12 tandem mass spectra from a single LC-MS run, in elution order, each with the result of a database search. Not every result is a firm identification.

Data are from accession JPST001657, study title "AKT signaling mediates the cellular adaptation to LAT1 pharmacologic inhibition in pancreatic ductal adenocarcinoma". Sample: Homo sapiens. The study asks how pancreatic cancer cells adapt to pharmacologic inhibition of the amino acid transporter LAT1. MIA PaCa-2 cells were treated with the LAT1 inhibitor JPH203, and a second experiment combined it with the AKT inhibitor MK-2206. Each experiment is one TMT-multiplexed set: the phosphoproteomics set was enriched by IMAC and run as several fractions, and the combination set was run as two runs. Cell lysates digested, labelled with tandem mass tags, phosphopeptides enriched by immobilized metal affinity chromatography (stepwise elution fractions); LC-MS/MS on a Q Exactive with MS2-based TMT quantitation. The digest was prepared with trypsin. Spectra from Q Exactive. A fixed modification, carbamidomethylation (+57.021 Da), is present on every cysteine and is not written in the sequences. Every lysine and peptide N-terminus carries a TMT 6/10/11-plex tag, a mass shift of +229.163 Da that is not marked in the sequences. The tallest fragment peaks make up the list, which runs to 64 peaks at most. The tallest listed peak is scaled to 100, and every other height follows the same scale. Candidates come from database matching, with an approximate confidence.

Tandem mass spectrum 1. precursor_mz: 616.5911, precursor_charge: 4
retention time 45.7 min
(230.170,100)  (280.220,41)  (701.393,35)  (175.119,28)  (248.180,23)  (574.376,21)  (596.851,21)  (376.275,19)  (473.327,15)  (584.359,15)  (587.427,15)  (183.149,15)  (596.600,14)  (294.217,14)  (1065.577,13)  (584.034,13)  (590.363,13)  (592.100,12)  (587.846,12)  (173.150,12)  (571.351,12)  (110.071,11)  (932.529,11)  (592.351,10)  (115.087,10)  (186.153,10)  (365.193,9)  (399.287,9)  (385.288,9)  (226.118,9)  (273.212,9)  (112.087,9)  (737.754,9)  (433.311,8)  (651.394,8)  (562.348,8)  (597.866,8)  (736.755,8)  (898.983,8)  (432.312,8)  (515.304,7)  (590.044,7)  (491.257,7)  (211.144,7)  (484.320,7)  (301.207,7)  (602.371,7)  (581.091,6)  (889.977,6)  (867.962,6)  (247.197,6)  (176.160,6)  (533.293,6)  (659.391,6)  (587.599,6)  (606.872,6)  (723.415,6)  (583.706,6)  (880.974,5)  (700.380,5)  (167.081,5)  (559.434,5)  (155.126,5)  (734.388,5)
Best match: KPLTS[+79.9663]SSAAPQRPISTQR
Est. probability: 0.60
Next best: KPLT[+79.9663]SSSAAPQRPISTQR (0.20); KPLTSS[+79.9663]SAAPQRPISTQR (0.10); KPLTSSS[+79.9663]AAPQRPISTQR (0.10)
The site of the modification is ambiguous.
Measured neutral mass: 2462.335 Da
Peak identities, assuming the first:
imm. R-NH3: 112.087
y1: 175.119
intact tag: 230.170
b1++: 294.217
b3++: 399.287
b5-H3PO4++: 484.320
y4: 491.257
y9-NH3++: 533.293
a1: 559.434
b7-H3PO4++: 571.351
b1: 587.427
precursor-H3PO4++++: 592.100
precursor-H3PO4++++ 13C: 592.351
b8-H3PO4++: 606.872
y6: 701.393
y14-H3PO4++: 734.388
y17-H3PO4++: 889.977
y9-NH3: 1065.577

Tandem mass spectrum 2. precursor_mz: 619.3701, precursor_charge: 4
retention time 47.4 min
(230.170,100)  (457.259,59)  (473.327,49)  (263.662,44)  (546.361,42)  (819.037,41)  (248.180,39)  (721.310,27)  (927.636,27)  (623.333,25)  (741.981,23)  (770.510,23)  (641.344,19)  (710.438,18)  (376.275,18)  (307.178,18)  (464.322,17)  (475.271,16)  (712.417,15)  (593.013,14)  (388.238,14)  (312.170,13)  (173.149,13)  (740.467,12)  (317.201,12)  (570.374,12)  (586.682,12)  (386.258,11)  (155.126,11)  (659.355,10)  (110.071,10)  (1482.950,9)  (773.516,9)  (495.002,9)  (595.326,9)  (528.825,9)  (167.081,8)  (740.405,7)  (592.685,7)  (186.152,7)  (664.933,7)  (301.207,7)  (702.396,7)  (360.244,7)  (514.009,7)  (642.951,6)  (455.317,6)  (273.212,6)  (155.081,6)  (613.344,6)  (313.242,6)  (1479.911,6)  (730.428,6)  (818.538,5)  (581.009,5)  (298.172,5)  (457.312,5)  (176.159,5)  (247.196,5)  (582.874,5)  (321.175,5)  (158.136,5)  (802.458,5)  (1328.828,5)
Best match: SAS[+79.9663]PSVPGPTKPKPK
Est. probability: 0.80
Next best: SASPS[+79.9663]VPGPTKPKPK (0.20)
The site of the modification is ambiguous.
Measured neutral mass: 2473.451 Da
Peak identities, assuming the first:
intact tag: 230.170
b1: 317.201
a2: 360.244
y1: 376.275
b2: 388.238
y2-H2O: 455.317
b3-H3PO4: 457.259
y4++: 464.322
y2: 473.327
y7+++: 495.002
y8+++: 514.009
y9+++: 546.361
b5-H3PO4: 641.344
y5++: 642.951
internal PGPTK: 710.438
b5-H2O: 721.310
b6-H3PO4: 740.405
y8++: 770.510
y9++: 819.037
y4: 927.636

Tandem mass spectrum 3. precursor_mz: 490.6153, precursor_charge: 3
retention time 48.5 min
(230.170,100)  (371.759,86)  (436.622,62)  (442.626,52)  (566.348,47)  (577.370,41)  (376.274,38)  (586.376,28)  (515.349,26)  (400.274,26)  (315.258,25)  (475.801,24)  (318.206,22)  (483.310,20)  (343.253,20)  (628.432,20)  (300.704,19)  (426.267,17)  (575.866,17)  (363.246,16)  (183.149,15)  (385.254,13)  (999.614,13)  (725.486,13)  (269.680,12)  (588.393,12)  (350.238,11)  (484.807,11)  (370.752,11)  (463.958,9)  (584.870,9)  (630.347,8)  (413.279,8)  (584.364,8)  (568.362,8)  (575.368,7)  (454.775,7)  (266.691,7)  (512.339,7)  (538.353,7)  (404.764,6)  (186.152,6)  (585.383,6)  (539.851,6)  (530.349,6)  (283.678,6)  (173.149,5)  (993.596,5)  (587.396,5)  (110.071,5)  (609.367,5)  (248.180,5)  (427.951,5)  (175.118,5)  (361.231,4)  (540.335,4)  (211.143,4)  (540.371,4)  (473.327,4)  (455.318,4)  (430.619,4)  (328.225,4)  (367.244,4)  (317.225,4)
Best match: LGM[+15.9949]T[+79.9663]PIRK
Est. probability: 0.99
Modified residues: oxidation on M3 and phosphorylation on T4
Chemical formula: C56[13C]8H115N14[15N]2O18PS
Theoretical neutral mass: 1468.8243 Da
Measured neutral mass: 1468.824 Da
Peak identities:
intact tag: 230.170
y2++: 266.691
a1: 315.258
b1: 343.253
y4-NH3++: 363.246
internal PIR: 367.244
y4++: 371.759
y1: 376.274
b2: 400.274
y5-H3PO4++: 413.279
b3-CH4SO: 483.310
y2-NH3: 515.349
y3-NH3: 628.432
b4-H3PO4: 630.347
y4-NH3: 725.486

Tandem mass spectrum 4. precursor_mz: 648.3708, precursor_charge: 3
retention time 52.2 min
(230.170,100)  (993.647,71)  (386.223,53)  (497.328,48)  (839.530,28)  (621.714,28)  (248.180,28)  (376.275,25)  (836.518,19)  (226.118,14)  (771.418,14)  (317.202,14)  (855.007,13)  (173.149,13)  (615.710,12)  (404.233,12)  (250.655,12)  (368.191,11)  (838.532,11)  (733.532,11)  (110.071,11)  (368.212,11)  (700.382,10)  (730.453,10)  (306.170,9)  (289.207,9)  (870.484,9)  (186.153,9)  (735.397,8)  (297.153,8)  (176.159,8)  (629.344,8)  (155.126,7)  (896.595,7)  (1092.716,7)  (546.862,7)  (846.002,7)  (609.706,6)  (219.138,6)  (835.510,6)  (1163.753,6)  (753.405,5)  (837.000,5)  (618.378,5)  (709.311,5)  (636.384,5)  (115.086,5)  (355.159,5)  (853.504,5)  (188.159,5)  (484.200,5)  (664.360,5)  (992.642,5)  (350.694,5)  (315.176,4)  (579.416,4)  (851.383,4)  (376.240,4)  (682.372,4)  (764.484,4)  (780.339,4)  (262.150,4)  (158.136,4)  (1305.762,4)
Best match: SS[+79.9663]PQAAVPYKK
Est. probability: 0.99
Modified residues: phosphorylation on S2
Chemical formula: C77[13C]12H147N17[15N]3O25P
Theoretical neutral mass: 1942.0897 Da
Measured neutral mass: 1942.091 Da
Peak identities:
intact tag: 230.170
a1: 289.207
internal PQA: 297.153
b1: 317.202
internal PQAA: 368.191
y1: 376.275
b2-H3PO4: 386.223
b2: 484.200
y4++: 497.328
y5++: 546.862
precursor-H3PO4+++: 615.710
internal PYK: 618.378
b5-H3PO4: 682.372
b4: 709.311
y9++: 730.453
y2: 733.532
b6-H3PO4: 753.405
b6: 851.383
y3: 896.595
y4: 993.647
y5: 1092.716
y6: 1163.753

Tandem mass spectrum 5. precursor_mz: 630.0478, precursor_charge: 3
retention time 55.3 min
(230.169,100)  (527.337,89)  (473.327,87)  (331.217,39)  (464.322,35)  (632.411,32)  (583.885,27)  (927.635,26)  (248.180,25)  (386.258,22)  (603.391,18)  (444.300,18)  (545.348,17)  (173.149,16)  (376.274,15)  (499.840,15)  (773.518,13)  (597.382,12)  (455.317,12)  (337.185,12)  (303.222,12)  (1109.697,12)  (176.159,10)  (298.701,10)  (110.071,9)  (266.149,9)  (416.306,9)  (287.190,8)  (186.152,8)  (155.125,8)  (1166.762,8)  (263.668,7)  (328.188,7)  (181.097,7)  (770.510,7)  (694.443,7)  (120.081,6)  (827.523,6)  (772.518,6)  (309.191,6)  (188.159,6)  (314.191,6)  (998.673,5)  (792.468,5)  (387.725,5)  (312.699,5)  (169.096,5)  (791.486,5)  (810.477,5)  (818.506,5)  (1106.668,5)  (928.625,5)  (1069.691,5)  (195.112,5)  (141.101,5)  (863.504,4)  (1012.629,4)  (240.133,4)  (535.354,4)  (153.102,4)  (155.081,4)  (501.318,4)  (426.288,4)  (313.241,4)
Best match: TIT[+79.9663]PPAAPKPK
Est. probability: 0.99
Modified residues: phosphorylation on T3
Chemical formula: C76[13C]12H150N16[15N]3O23P
Theoretical neutral mass: 1887.1203 Da
Measured neutral mass: 1887.122 Da
Peak identities:
internal PA-CO: 141.101
internal PA: 169.096
internal PP: 195.112
intact tag: 230.169
internal PAA: 240.133
internal PPA: 266.149
a1: 303.222
b1: 331.217
internal PPAA: 337.185
y1: 376.274
a2: 416.306
b2-H2O: 426.288
b2: 444.300
y2-H2O: 455.317
y4++: 464.322
y2: 473.327
y5++: 499.840
b3-H3PO4: 527.337
y6++: 535.354
y7++: 583.885
precursor-H3PO4+++: 597.382
y8++: 632.411
internal PAAPK: 694.443
y4: 927.635
y5: 998.673
y7: 1166.762

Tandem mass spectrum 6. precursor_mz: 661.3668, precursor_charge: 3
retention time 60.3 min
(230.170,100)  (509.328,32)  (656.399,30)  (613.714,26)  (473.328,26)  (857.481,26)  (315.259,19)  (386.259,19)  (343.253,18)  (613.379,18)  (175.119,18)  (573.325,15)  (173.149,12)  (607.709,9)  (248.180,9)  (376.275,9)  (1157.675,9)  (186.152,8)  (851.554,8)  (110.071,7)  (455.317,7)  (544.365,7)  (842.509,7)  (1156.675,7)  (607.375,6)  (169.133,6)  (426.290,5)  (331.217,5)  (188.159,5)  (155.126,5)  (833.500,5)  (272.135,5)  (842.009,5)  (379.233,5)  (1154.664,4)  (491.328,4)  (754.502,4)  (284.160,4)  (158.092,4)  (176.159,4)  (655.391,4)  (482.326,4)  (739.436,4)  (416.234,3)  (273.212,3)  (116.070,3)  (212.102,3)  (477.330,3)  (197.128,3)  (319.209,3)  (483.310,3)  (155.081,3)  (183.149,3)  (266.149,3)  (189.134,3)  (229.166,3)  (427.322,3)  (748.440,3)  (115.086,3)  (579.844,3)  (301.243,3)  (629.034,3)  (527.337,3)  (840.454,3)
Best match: LM[+15.9949]T[+79.9663]PKPVSIATNR
Est. probability: 0.90
Modified residues: oxidation on M2 and phosphorylation on T3
Chemical formula: C78[13C]8H151N20[15N]2O26PS
Theoretical neutral mass: 1981.0837 Da
Measured neutral mass: 1981.079 Da
Peak identities:
y1-NH3: 158.092
y1: 175.119
intact tag: 230.170
internal PVS-H2O: 266.149
y2-NH3: 272.135
internal PVS: 284.160
a1: 315.259
b1: 343.253
b2-CH4SO: 426.290
b3-H3PO4: 573.325
y10++: 656.399
y8-NH3: 840.454
internal PKPVSI: 851.554
y8: 857.481

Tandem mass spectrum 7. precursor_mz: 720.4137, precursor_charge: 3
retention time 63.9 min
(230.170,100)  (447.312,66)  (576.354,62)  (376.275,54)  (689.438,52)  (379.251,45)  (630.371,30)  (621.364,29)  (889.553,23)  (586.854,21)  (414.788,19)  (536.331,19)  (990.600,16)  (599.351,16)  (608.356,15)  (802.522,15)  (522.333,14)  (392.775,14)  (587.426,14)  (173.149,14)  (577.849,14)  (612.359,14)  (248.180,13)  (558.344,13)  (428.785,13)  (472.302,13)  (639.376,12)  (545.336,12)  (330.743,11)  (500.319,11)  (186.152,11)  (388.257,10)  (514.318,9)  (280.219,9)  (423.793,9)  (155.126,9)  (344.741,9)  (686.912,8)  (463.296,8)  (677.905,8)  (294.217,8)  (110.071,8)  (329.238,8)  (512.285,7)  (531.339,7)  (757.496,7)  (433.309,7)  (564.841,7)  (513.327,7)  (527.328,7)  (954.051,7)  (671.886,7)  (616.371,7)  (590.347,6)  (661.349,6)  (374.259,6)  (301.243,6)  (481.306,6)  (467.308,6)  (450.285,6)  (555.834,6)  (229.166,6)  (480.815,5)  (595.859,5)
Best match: KTS[+79.9663]VSQTSLLEAK
Est. probability: 0.95
Modified residues: phosphorylation on S3
Chemical formula: C83[13C]12H167N19[15N]3O31P
Theoretical neutral mass: 2158.2219 Da
Measured neutral mass: 2158.219 Da
Peak identities:
intact tag: 230.170
b1++: 294.217
b2++: 344.741
y1: 376.275
b3-H3PO4++: 379.251
b4-H3PO4++: 428.785
y2: 447.312
b5-H3PO4++: 472.302
b5-H2O++: 512.285
b6-H3PO4++: 536.331
y3-H2O: 558.344
y3: 576.354
b7-H3PO4++: 586.854
b1: 587.426
b8-H3PO4++: 630.371
b9-H3PO4++: 686.912
y4: 689.438
b3-H3PO4: 757.496
y5: 802.522
y6: 889.553
y7: 990.600

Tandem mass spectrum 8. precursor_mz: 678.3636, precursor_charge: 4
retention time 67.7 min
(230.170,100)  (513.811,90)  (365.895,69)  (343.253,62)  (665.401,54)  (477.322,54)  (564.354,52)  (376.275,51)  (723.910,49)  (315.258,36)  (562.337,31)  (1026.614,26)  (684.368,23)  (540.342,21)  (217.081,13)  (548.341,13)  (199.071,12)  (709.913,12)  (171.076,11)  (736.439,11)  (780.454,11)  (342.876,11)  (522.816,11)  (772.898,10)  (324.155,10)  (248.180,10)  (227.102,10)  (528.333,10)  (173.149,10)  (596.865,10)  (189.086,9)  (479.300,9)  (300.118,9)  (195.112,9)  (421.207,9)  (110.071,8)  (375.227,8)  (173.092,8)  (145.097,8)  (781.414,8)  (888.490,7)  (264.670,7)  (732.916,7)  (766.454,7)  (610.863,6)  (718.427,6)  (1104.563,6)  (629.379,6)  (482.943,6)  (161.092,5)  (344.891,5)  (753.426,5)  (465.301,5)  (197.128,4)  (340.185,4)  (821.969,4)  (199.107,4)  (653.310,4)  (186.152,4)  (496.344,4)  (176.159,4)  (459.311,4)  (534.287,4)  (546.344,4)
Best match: IPCKS[+79.9663]PPPELTDTATSTK
Est. probability: 0.99
Modified residues: phosphorylation on S5
Chemical formula: C107[13C]12H200N24[15N]3O39PS
Theoretical neutral mass: 2709.4269 Da
Measured neutral mass: 2709.425 Da
Peak identities:
internal TA-CO: 145.097
internal TS-CO: 161.092
internal TS-H2O: 171.076
internal TA: 173.092
internal TS: 189.086
internal PP: 195.112
internal TD-H2O: 199.071
internal PE-CO: 199.107
internal TD: 217.081
internal PE: 227.102
intact tag: 230.170
a1: 315.258
internal PPE: 324.155
internal PEL: 340.185
b1: 343.253
y1: 376.275
internal PPPE: 421.207
y2-H2O: 459.311
y2: 477.322
b4++: 479.300
b5-H3PO4++: 513.811
internal PPPEL: 534.287
y3-H2O: 546.344
b6-H3PO4++: 562.337
y3: 564.354
b7-H3PO4++: 610.863
internal PPELTD: 653.310
y4: 665.401
y5-H2O: 718.427
b9-H3PO4++: 723.910
y5: 736.439
b9++: 772.898
b10-H3PO4++: 780.454
b12-H3PO4++: 888.490
b5-H3PO4: 1026.614

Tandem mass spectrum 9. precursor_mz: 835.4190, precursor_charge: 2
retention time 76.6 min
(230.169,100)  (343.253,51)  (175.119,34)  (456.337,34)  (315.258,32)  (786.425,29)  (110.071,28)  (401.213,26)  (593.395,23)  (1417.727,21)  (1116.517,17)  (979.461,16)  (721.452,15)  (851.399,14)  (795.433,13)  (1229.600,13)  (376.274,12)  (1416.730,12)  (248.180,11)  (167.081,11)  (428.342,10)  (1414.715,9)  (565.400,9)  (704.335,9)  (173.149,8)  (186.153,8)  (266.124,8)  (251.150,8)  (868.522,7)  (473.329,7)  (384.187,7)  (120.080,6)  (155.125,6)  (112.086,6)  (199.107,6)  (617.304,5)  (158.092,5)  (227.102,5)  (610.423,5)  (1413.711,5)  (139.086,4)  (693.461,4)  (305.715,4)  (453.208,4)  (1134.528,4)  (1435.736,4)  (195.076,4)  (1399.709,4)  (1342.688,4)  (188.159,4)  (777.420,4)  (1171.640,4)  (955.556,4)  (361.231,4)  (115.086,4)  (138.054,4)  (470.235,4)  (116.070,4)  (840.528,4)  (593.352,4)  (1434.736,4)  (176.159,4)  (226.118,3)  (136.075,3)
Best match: LLHQFSFS[+79.9663]PER
Est. probability: 0.99
Modified residues: phosphorylation on S8
Chemical formula: C71[13C]4H114N18[15N]O22P
Theoretical neutral mass: 1668.8228 Da
Measured neutral mass: 1668.823 Da
Peak identities:
imm. H: 110.071
imm. R-NH3: 112.086
imm. F: 120.080
y1-NH3: 158.092
y1: 175.119
internal PE-CO: 199.107
internal PE: 227.102
intact tag: 230.169
internal LH: 251.150
internal HQ: 266.124
a1: 315.258
b1: 343.253
y3-NH3: 384.187
y3: 401.213
a2: 428.342
b2: 456.337
y4-H3PO4: 470.235
a3: 565.400
b3: 593.395
y5-H3PO4: 617.304
a4: 693.461
y6-H3PO4: 704.335
b4: 721.452
precursor-H3PO4++: 786.425
a5: 840.528
y7-H3PO4: 851.399
b5: 868.522
b6: 955.556
y8-H3PO4: 979.461
y9-H3PO4: 1116.517
b8-H3PO4: 1171.640
y10-H3PO4: 1229.600

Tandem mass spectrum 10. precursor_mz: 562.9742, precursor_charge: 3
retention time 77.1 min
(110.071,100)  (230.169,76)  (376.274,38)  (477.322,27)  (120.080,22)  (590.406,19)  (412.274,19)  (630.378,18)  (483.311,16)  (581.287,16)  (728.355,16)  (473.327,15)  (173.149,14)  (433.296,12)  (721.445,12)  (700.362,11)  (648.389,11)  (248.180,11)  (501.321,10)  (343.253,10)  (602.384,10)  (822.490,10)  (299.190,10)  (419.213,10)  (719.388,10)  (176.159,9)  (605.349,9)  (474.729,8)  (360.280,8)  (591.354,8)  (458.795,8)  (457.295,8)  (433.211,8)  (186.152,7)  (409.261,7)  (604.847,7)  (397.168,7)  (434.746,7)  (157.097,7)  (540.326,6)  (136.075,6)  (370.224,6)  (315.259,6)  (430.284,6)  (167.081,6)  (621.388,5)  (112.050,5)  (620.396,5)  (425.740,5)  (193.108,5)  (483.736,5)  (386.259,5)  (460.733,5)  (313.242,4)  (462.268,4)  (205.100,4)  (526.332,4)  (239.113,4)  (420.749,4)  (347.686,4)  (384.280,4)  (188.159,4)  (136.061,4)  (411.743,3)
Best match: S[+79.9663]LAFHTMLTK
Est. probability: 0.99
Modified residues: phosphorylation on S1
Chemical formula: C68[13C]8H126N15[15N]2O21PS
Theoretical neutral mass: 1685.8982 Da
Measured neutral mass: 1685.901 Da
Peak identities:
imm. H: 110.071
imm. F: 120.080
intact tag: 230.169
internal HT: 239.113
y1: 376.274
b1: 397.168
b2-H3PO4: 412.274
b5++: 433.211
b6-H3PO4++: 434.746
b6-H2O++: 474.729
y2: 477.322
b3-H3PO4: 483.311
b6++: 483.736
b3: 581.287
y3: 590.406
b4-H3PO4: 630.378
a4: 700.362
y4: 721.445
b4: 728.355
y5: 822.490

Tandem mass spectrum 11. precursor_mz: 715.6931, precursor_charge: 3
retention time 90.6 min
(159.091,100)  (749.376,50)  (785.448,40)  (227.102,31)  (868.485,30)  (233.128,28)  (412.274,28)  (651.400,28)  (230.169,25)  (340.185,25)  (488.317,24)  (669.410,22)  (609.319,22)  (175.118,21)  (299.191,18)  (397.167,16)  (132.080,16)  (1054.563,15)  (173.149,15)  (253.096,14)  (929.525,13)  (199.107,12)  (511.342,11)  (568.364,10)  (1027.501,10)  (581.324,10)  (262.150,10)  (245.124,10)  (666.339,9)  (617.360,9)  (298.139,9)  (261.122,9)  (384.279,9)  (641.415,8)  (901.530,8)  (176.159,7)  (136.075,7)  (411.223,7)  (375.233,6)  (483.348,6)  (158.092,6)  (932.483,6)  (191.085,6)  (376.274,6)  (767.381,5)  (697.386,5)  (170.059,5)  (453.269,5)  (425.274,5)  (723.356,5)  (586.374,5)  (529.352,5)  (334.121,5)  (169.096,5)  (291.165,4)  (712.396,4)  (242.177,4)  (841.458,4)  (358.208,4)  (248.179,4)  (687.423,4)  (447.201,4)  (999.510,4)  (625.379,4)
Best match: S[+79.9663]LVGTPYWM[+15.9949]APELISR
Est. probability: 0.99
Modified residues: phosphorylation on S1 and oxidation on M9
Chemical formula: C92[13C]4H151N21[15N]O29PS
Theoretical neutral mass: 2144.0580 Da
Measured neutral mass: 2144.057 Da
Peak identities:
imm. Y: 136.075
y1-NH3: 158.092
imm. W: 159.091
internal AP: 169.096
y1: 175.118
internal TP: 199.107
internal PE: 227.102
intact tag: 230.169
internal PY-CO: 233.128
y2-NH3: 245.124
internal PY: 261.122
y2: 262.150
internal APE: 298.139
internal WM[+15.9949]: 334.121
internal PEL: 340.185
y3-NH3: 358.208
y3: 375.233
b1: 397.167
internal APEL: 411.223
b2-H3PO4: 412.274
internal PYW: 447.201
internal PELI: 453.269
y4: 488.317
b3-H3PO4: 511.342
b4-H3PO4: 568.364
a3: 581.324
b3: 609.319
y5: 617.360
b4: 666.339
b5-H3PO4: 669.410
y6-NH3: 697.386
b5-H2O: 749.376
b5: 767.381
y7: 785.448
y8-CH4SO: 868.485
b7-H3PO4: 929.525
y8: 932.483
a7: 999.510
b7: 1027.501
y9-CH4SO: 1054.563

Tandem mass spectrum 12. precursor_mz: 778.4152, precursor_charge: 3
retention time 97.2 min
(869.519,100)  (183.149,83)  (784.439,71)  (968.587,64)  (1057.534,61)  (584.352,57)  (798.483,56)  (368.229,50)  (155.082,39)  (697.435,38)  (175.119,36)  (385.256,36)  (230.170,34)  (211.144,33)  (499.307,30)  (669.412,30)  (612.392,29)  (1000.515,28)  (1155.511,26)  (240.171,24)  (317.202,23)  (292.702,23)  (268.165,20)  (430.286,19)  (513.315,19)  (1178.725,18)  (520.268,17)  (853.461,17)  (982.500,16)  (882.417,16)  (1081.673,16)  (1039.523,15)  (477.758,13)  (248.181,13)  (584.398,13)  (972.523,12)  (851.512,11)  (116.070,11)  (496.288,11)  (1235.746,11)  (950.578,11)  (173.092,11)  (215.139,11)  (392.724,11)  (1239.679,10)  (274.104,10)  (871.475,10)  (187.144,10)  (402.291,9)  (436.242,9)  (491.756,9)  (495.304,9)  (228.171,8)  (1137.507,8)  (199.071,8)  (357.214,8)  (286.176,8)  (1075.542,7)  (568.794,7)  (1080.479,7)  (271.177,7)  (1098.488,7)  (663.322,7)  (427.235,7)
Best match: SIS[+79.9663]LGDSEGPIVATLAQPLR
Est. probability: 0.99
Modified residues: phosphorylation on S3
Chemical formula: C96[13C]4H171N25[15N]O35P
Theoretical neutral mass: 2332.2242 Da
Measured neutral mass: 2332.224 Da
Peak identities:
internal GP: 155.082
internal AT: 173.092
y1: 175.119
internal PI-CO: 183.149
internal TL-CO: 187.144
internal PI: 211.144
internal TL: 215.139
intact tag: 230.170
internal GPI: 268.165
y2-NH3: 271.177
internal SEG: 274.104
internal ATL: 286.176
b1: 317.202
internal ATLA: 357.214
y3-NH3: 368.229
y3: 385.256
a2: 402.291
b2: 430.286
y4-H2O: 495.304
y4-NH3: 496.288
b3-H3PO4: 499.307
y4: 513.315
y5: 584.352
b4-H3PO4: 612.392
b5-H3PO4: 669.412
y6: 697.435
b6-H3PO4: 784.439
y7: 798.483
y8-H2O: 851.512
y8: 869.519
b7-H3PO4: 871.475
b6: 882.417
y9-H2O: 950.578
y9: 968.587
b8-H3PO4: 1000.515
b9-H3PO4: 1057.534
b8-H2O: 1080.479
y10: 1081.673
b8: 1098.488
b9-H2O: 1137.507
b9: 1155.511
y11: 1178.725
y12: 1235.746